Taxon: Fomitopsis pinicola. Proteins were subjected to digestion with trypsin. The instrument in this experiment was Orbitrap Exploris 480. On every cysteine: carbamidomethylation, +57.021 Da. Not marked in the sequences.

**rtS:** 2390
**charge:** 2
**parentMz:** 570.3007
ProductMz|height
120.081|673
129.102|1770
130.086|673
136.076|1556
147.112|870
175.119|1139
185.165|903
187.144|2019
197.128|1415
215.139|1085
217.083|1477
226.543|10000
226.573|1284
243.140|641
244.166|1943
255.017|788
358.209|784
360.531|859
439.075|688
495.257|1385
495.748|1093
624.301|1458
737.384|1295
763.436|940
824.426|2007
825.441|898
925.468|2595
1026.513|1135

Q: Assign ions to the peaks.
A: 120.081 Imm-F | 129.102 y(1)-18 | 130.086 y(1)-17 | 147.112 y(1) | 187.144 a(2) | 197.128 b(2)-18 | 215.139 b(2) | 495.257 y(5) | 624.301 y(6) | 737.384 y(7) | 824.426 y(8) | 925.468 y(9) | 1026.513 y(10)

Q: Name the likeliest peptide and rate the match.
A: LTTSLEGSGFK (99%)